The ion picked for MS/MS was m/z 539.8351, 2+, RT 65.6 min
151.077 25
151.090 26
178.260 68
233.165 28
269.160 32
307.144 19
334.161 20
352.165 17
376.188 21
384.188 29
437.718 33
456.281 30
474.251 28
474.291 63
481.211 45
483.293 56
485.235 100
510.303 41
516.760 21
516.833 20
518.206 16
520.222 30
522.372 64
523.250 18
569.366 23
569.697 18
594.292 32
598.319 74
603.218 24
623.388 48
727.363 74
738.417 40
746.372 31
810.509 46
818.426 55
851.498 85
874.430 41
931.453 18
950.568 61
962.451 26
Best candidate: KVLDILQHI
Confidence: 0.99
Modifications: none | Molecular formula: C50H87N13O13 | Theoretical neutral mass: 1077.6546 Da | Explained intensity: 30% | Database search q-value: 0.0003 | Measured neutral mass: 1077.656 Da | Residues whose order the peaks leave open: L6-Q7
Assigned peaks:
mz,ion
851.50,y7
474.29,b8++
950.57,y8
623.39,y5
810.51,b7
510.30,y4
738.42,y6
269.16,y2
456.28,b4
569.37,b5
Likely co-fragmented peptide: FGFEITHEV [z=2] - b3 352.17, y3 384.19, b4 481.21, y4 485.24, b5 594.29, y5 598.32, y6 727.36, y7 874.43, y8 931.45

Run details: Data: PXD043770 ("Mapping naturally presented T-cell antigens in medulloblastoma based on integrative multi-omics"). The material is from Homo sapiens. Recorded for this sample: material: brain tumor tissue; clinical group: medulloblastoma; extract: HLA class I immunoprecipitation (W6/32). Note that the peptides were measured with no protease digestion. Mass spectrometer: Orbitrap Fusion Lumos. Fragmentation method: CID.